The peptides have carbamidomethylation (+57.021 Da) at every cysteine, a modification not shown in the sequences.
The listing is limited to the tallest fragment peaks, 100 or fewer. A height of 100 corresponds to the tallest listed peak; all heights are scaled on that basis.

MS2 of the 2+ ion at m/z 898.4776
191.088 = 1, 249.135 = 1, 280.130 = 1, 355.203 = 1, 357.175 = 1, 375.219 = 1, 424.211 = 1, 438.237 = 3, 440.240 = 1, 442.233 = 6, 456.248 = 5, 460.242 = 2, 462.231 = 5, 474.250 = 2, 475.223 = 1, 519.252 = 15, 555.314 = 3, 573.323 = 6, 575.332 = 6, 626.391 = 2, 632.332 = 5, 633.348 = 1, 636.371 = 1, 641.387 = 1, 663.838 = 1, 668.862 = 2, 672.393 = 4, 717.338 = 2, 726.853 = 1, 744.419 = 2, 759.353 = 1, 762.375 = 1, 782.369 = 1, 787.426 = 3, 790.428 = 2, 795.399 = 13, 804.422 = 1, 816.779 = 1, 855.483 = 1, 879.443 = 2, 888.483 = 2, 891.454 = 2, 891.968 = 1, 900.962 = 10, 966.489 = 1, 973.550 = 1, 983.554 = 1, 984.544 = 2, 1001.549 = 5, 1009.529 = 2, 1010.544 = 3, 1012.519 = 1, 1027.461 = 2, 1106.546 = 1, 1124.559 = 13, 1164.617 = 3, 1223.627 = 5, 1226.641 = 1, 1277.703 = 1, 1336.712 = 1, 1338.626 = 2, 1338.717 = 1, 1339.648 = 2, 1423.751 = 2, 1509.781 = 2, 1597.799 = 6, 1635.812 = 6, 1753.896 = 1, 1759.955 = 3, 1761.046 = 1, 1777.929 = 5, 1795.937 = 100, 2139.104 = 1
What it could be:
1) VVSSSIVDK[+86.0368]YIGESAR	90%
Modifications: hydroxyisobutyrylation on K9 | Calculated mass: 1794.9363 Da | Matched intensity: 68% | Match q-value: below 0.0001 | Protein match: 26S proteasome regulatory subunit 10B (Psmc6, P62334) | Location: 198-213 | Organism: Mus musculus | Observed mass: 1794.941 Da
What each peak is:
mz,ion
355.203,b4-18
442.233,b5-18
460.242,b5
462.231,y4
519.252,y5
555.314,b6-18
573.323,b6
632.332,y6
668.862,y11(2+)
672.393,b7
787.426,b8
795.399,y7
983.554,b9-18
1001.549,b9
1009.529,y8
1106.546,y9-18
1124.559,y9
1164.617,b10
1223.627,y10
1277.703,b11
1336.712,y11
1423.751,y12
1597.799,y14
1795.937,precursor

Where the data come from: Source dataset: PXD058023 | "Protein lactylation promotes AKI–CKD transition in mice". Taxon: Mus musculus. For digestion, trypsin was used. Acquisition instrument: timsTOF Pro. Where isotope peaks gave a fragment's charge, it was converted to its singly charged m/z.